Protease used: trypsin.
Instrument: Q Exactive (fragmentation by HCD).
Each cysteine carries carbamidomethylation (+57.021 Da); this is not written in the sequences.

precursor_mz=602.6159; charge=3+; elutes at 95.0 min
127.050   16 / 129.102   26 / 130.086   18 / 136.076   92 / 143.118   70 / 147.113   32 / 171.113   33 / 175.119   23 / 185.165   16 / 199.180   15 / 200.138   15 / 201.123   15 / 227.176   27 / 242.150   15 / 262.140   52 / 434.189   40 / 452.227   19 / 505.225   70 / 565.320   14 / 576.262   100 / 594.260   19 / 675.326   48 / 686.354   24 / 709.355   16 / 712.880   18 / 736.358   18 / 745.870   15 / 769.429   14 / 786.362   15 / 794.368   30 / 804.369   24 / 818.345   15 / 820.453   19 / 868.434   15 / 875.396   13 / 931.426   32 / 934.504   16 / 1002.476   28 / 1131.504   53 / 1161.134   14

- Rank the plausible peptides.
  GDYYRYLAEVAAGDDK
ID confidence: firm

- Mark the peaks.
  129.102: y1-18, 130.086: y1-17, 136.076: immonium Y, 143.118: internal-VA-28, 147.113: y1, 171.113: internal-VA, 242.150: internal-VAA, 262.140: y2, 434.189: y4, 505.225: y5, 576.262: y6, 675.326: y7, 786.362: y8-18, 804.369: y8, 818.345: b6, 875.396: y9, 931.426: b7, 1002.476: b8, 1131.504: b9

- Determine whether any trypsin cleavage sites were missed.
  The missed-cleavage count is 1, with no cut after R5.